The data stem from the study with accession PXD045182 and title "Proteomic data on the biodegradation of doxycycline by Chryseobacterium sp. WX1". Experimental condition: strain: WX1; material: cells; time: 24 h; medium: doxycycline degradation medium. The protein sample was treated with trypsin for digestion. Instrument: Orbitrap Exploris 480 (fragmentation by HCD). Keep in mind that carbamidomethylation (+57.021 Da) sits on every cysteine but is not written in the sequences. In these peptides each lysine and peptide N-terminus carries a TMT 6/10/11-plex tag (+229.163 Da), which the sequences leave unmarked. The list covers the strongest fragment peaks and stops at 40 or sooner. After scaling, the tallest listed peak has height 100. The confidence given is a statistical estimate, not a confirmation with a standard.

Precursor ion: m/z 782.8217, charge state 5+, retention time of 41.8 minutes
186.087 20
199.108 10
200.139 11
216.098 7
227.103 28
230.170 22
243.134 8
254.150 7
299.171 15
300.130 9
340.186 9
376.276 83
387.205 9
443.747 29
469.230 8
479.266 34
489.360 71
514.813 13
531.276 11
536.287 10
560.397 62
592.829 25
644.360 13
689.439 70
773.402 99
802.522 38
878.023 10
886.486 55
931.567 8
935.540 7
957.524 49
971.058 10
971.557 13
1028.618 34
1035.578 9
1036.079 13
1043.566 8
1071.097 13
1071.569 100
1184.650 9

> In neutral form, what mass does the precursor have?
In daltons, 3909.072, from (m/z − 1.00728) × 5.

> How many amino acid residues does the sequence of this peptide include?
Residue count: 32.

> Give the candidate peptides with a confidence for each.
WDLELANIAGGGGASQAEADKGPTNPEIEALK
P(correct): 99%

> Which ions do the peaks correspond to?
[(186.087, "int(AN)"), (199.108, "int(PT)"), (216.098, "int(SQ)"), (227.103, "int(PE)"), (230.170, "cleaved tag"), (243.134, "int(LE)"), (299.171, "int(LAN)"), (340.186, "int(PEI)"), (376.276, "y1"), (469.230, "int(PEIE)"), (489.360, "y2"), (514.813, "y7++"), (531.276, "b2"), (560.397, "y3"), (644.360, "b3"), (689.439, "y4"), (773.402, "b4"), (802.522, "y5"), (878.023, "y12++"), (886.486, "b5"), (931.567, "y6"), (935.540, "y13++"), (957.524, "b6"), (971.058, "y14++"), (971.557, "y14++ M+1"), (1028.618, "y7"), (1035.578, "y15++"), (1036.079, "y15++ M+1"), (1043.566, "a7"), (1071.097, "y16++"), (1071.569, "b7"), (1184.650, "b8")]

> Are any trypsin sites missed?
1, after K21.

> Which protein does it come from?
Tetratricopeptide repeat protein (EU348_01945, A0A411DI06, Chryseobacterium indologenes), residues 388 to 419.

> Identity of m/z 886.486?
For m/z 886.486, the assignment is b5: the first 5 residues (WDLEL), charge 1+.

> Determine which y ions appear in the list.
y1, y2, y3, y4, y5, y6, y7, y12, y13, y14, y15 and y16.